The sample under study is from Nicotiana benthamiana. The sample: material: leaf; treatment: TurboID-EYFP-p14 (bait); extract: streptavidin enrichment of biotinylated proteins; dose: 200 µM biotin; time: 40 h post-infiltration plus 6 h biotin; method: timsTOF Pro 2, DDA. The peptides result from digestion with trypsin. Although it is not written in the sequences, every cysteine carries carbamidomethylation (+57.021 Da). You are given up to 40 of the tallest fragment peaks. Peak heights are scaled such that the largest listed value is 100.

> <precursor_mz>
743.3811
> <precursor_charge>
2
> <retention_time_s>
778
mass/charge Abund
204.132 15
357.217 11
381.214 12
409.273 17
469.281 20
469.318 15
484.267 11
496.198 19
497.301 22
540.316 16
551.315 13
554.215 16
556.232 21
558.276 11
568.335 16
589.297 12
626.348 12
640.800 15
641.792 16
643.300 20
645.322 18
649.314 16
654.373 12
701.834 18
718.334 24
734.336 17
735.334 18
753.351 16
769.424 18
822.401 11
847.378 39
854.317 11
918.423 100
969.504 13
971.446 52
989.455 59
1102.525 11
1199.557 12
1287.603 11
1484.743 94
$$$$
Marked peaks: 589.297 is y5, 718.334 is y6, 847.378 is y7, 918.423 is y8, 989.455 is y9, 1102.525 is y10, 1287.603 is y12, 497.301 is b5, 568.335 is b6, 971.446 is y9-H2O, 1199.557 is y11-NH3, 551.315 is b6-NH3
Proposed peptide: VVANLAAEEANQEK [very strong, 99%]
Modified residues: none
Chemical formula: C62H104N18O24
Precursor mass error: +0.4 ppm
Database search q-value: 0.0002
Order taken from the database: A3-N4, A10-K14